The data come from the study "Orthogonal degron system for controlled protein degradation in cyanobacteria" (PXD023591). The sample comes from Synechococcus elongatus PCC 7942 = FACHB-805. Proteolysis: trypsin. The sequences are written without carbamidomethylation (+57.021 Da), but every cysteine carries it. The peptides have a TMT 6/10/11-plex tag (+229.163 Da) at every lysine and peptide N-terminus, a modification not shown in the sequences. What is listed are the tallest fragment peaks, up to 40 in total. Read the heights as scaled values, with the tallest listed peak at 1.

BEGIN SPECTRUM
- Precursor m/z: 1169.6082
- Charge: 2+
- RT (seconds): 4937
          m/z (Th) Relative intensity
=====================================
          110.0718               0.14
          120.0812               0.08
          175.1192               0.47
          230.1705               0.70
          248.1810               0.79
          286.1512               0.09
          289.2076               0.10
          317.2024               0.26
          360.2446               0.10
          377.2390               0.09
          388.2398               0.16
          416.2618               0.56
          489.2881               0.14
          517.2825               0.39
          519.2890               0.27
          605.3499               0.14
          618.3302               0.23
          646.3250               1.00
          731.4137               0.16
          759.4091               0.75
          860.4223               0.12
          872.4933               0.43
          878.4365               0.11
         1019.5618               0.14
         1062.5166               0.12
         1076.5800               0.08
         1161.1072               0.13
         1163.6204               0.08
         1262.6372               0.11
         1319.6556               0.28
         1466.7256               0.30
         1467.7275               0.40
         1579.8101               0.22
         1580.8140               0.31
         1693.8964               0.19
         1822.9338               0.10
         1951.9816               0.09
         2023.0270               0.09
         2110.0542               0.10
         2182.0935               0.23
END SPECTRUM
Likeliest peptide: SAEEIIFGSITTGASNDLQR
Reliability: very strong
Other possibilities: n/a
Theoretical neutral mass: 2337.2015 Da
Share of listed intensity explained: 78%
Backbone bonds with an ion: 14 of 19
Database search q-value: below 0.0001
Measured neutral mass: 2337.202 Da
Peak annotations: 120.0812: imm. F; 175.1192: y1; 230.1705: tag ion; 286.1512: y2-NH3; 289.2076: a1; 317.2024: b1; 360.2446: a2; 388.2398: b2; 416.2618: y3; 489.2881: a3; 517.2825: b3; 618.3302: a4; 646.3250: b4; 731.4137: a5; 759.4091: b5; 860.4223: y8; 872.4933: b6; 1019.5618: b7; 1062.5166: y10; 1076.5800: b8; 1163.6204: b9; 1262.6372: y12; 1319.6556: y13; 1466.7256: y14; 1467.7275: y14 13C; 1579.8101: y15; 1580.8140: y15 13C; 1693.8964: b15